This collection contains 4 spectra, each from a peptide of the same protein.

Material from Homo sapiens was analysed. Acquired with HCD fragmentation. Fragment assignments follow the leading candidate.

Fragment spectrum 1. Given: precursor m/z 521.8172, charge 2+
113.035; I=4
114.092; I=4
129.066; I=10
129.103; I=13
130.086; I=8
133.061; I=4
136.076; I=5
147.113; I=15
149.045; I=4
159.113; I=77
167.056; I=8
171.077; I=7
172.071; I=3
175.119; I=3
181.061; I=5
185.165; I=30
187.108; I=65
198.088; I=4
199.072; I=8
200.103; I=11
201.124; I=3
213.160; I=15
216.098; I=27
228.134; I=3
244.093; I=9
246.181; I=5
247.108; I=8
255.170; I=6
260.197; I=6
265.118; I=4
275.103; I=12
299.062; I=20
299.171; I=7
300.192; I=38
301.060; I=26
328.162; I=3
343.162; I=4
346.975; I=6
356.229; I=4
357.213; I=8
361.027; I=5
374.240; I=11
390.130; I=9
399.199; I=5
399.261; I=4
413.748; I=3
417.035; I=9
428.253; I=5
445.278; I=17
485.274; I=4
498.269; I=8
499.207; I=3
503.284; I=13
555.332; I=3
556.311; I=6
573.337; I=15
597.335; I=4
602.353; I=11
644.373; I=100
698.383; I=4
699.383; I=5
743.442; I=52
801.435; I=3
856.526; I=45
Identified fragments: [(147.113, "y1 +K"), (246.181, "y2 +V"), (374.240, "y3 +Q"), (445.278, "y4 +A"), (573.337, "y5 +Q"), (644.373, "y6 +A"), (743.442, "y7 +V"), (856.526, "y8 +L"), (187.108, "b2 +SV"), (300.192, "b3 +L"), (399.261, "b4 +V"), (129.103, "y1-18"), (130.086, "y1-17"), (356.229, "y3-18"), (357.213, "y3-17"), (428.253, "y4-17"), (556.311, "y5-17"), (159.113, "a2"), (185.165, "int(VL-28)"), (200.103, "int(AQ)"), (213.160, "int(VL)"), (228.134, "int(QV)"), (299.171, "int(VAQ)"), (328.162, "int(QAQ)"), (399.199, "int(AQAQ)")]
Call: SVLVAQAQVK
Confidence in the match: 0.99

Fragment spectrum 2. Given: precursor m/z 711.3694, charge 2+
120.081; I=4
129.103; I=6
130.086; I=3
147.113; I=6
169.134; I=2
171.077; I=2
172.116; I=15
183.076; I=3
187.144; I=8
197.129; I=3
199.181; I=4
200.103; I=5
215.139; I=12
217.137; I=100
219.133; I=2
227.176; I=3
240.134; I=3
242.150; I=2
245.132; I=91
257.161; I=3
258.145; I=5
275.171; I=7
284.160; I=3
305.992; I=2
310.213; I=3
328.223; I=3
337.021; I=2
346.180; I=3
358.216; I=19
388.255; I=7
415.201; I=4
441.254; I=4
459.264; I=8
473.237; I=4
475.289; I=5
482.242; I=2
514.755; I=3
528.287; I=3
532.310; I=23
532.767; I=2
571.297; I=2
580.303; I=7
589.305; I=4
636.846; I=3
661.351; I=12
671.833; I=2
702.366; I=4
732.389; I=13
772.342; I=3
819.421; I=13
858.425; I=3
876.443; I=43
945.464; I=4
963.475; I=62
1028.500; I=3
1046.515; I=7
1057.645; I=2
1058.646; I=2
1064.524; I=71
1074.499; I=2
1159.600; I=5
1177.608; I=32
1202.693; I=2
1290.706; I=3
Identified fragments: [(147.113, "y1 +K"), (275.171, "y2 +Q"), (388.255, "y3 +L"), (475.289, "y4 +S"), (532.310, "y5 +G"), (661.351, "y6 +E"), (732.389, "y7 +A"), (819.421, "y8 +S"), (876.443, "y9 +G"), (963.475, "y10 +S"), (482.242, "y10^2"), (1064.524, "y11 +T"), (532.767, "y11^2"), (1177.608, "y12 +L"), (589.305, "y12^2"), (245.132, "b2 +ML"), (358.216, "b3 +L"), (459.264, "b4 +T"), (129.103, "y1-18"), (130.086, "y1-17"), (257.161, "y2-18"), (258.145, "y2-17"), (858.425, "y9-18"), (945.464, "y10-18"), (473.237, "y10-18^2"), (1046.515, "y11-18"), (1159.600, "y12-18"), (580.303, "y12-18^2"), (636.846, "y13-18^2"), (441.254, "b4-18"), (528.287, "b5-18"), (217.137, "a2"), (702.366, "precursor-18^2"), (187.144, "int(LT-28)"), (197.129, "int(LT-18)"), (199.181, "int(LL-28)"), (215.139, "int(LT)"), (227.176, "int(LL)"), (242.150, "int(LQ)"), (310.213, "int(LLT-18)"), (328.223, "int(LLT)")]
Call: MLLTSGSAEGSLQK
Confidence in the match: 0.99

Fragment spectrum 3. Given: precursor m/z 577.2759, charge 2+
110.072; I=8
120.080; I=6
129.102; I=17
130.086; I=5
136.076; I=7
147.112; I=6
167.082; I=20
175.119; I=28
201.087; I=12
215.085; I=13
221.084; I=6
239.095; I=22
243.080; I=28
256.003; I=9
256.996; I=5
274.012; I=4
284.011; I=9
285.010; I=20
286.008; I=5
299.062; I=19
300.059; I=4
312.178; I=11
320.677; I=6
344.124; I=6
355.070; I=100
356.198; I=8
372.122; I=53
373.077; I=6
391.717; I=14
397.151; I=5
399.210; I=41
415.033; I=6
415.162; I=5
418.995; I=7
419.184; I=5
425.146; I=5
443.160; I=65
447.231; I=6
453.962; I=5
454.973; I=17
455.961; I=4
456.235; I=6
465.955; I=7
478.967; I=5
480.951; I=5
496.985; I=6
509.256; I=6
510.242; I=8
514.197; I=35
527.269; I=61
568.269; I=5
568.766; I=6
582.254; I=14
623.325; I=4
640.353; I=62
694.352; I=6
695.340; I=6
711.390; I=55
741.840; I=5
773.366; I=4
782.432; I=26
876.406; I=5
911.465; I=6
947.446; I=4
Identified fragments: [(175.119, "y1 +R"), (312.178, "y2 +H"), (399.210, "y3 +S"), (527.269, "y4 +Q"), (640.353, "y5 +L"), (320.677, "y5^2"), (711.390, "y6 +A"), (356.198, "y6^2"), (782.432, "y7 +A"), (391.717, "y7^2"), (911.465, "y8 +E"), (456.235, "y8^2"), (243.080, "b2 +(pyro)-QM"), (372.122, "b3 +E"), (443.160, "b4 +A"), (514.197, "b5 +A"), (509.256, "y4-18"), (510.242, "y4-17"), (623.325, "y5-17"), (447.231, "y8-18^2"), (425.146, "b4-18"), (215.085, "a2"), (344.124, "a3"), (415.162, "a4"), (568.269, "precursor-18^2"), (568.766, "precursor-17^2"), (201.087, "int(EA)"), (110.072, "imm H")]
Call: (pyro)-QMEAALQSHR
Confidence in the match: 0.99

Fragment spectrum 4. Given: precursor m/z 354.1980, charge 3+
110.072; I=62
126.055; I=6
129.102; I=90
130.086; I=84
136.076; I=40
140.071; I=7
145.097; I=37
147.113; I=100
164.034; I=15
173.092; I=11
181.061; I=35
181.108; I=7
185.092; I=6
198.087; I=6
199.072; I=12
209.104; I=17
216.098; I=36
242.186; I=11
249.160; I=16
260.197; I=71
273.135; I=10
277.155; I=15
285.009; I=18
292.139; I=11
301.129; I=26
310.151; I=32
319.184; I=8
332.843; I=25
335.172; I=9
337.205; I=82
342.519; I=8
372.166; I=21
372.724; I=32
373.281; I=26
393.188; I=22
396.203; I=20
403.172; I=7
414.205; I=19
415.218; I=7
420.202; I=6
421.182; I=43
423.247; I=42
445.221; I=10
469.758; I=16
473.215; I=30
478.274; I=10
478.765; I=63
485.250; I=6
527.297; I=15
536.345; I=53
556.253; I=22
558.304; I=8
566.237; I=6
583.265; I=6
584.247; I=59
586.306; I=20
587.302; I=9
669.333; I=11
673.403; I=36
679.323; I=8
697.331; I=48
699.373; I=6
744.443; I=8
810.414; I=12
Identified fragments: [(147.113, "y1 +K"), (260.197, "y2 +L"), (373.281, "y3 +I"), (536.345, "y4 +Y"), (673.403, "y5 +H"), (337.205, "y5^2"), (744.443, "y6 +A"), (372.724, "y6^2"), (423.247, "y7^2 +T"), (216.098, "b2 +SQ"), (129.102, "y1-18"), (130.086, "y1-17"), (242.186, "y2-18"), (478.274, "y8-18^2"), (478.765, "y8-17^2"), (198.087, "b2-18"), (199.072, "b2-17"), (145.097, "int(TA-28)"), (173.092, "int(TA)"), (181.108, "int(AH-28)"), (209.104, "int(AH)"), (249.160, "int(YI-28)"), (273.135, "int(HY-28)"), (277.155, "int(YI)"), (292.139, "int(TAH-18)"), (301.129, "int(HY)"), (310.151, "int(TAH)"), (372.166, "int(AHY)"), (473.215, "int(TAHY)"), (485.250, "int(AHYI)"), (527.297, "int(HYIL)"), (110.072, "imm H"), (136.076, "imm Y")]
Call: SQTAHYILK
Confidence in the match: 0.99

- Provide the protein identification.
  Outer dynein arm-docking complex subunit 4 (ODAD4, Q96NG3).

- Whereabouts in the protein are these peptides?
  SQTAHYILK (268-276), MLLTSGSAEGSLQK (283-296), QMEAALQSHR (335-344), SVLVAQAQVK (440-449).

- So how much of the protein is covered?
  They account for 43 of the protein's 672 residues (6%).